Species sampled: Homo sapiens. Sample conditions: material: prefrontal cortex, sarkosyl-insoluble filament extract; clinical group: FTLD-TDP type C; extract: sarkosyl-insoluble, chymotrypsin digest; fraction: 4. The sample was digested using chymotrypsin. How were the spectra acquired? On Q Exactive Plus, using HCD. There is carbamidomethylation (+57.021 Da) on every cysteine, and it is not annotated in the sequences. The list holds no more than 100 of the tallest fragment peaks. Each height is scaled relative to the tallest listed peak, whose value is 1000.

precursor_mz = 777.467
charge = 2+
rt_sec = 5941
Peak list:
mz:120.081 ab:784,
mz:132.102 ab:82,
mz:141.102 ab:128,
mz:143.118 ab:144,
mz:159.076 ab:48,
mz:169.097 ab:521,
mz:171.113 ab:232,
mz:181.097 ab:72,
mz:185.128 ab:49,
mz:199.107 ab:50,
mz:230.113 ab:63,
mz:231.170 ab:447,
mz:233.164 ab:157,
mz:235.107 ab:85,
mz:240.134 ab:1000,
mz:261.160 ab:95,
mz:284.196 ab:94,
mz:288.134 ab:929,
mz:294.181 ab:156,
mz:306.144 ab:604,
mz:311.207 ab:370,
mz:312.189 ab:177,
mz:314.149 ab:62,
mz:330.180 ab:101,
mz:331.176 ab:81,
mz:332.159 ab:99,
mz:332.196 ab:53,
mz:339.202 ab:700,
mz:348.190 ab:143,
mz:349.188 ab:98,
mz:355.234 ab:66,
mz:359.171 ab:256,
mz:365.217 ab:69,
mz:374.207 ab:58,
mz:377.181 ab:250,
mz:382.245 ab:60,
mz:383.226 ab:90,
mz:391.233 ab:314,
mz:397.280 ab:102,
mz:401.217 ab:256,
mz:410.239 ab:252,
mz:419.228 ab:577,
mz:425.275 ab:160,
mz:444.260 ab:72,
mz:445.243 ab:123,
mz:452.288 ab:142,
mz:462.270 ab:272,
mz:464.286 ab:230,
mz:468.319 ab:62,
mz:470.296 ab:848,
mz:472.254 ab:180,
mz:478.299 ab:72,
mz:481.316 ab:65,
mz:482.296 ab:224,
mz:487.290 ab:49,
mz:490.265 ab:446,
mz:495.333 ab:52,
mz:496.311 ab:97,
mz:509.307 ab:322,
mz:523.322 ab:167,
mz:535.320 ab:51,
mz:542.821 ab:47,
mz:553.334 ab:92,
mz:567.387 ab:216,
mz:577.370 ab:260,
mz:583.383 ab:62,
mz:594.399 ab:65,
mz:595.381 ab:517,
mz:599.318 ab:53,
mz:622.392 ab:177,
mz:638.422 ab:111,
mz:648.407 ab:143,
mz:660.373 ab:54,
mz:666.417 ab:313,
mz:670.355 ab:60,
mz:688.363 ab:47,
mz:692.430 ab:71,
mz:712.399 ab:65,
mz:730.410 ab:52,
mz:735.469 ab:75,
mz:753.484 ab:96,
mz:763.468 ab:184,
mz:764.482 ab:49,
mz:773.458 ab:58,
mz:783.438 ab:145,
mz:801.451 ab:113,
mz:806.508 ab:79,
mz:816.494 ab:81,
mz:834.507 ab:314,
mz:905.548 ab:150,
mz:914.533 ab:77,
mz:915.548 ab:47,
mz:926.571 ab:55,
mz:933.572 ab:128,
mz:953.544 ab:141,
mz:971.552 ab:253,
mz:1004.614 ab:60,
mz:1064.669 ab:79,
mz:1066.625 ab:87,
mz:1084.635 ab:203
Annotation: {"120.081": "imm(F)", "132.102": "y(1)", "159.076": "b(2)", "231.170": "y(2)", "240.134": "internal PAA", "284.196": "y(3)-H2O", "288.134": "b(3)-H2O", "294.181": "internal PTI-H2O", "306.144": "b(3)", "312.189": "internal PTI", "330.180": "internal SFI-H2O", "332.196": "internal FIA", "339.202": "internal GLPA", "348.190": "internal SFI", "355.234": "y(4)-H2O", "383.226": "internal IAPT", "391.233": "a(4)", "397.280": "internal ILGL", "401.217": "b(4)-H2O", "419.228": "b(4)", "425.275": "internal PTIL", "462.270": "a(5)", "470.296": "y(5)", "472.254": "b(5)-H2O", "482.296": "internal PTILG", "490.265": "b(5)", "583.383": "y(6)", "595.381": "internal PTILGL", "660.373": "a(7)", "670.355": "b(7)-H2O", "688.363": "b(7)", "753.484": "y(8)", "773.458": "a(8)", "783.438": "b(8)-H2O", "801.451": "b(8)", "914.533": "b(9)", "953.544": "b(10)-H2O", "971.552": "b(10)", "1064.669": "y(11)", "1066.625": "b(11)-H2O", "1084.635": "b(11)"}
Possible sequences:
  ASFIAPTILGLPAAVL (0.99)
Molecular formula: C75H124N16O19
Explained intensity: 59%
Cleavages seen: 11 of 15
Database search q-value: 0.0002
Protein match: ATP synthase F(0) complex subunit a (MT-ATP6, P00846)
Location: 7-22
Observed mass: 1552.919 Da
Stretches of unproven order: A1-S2, P6-T7, P12-A14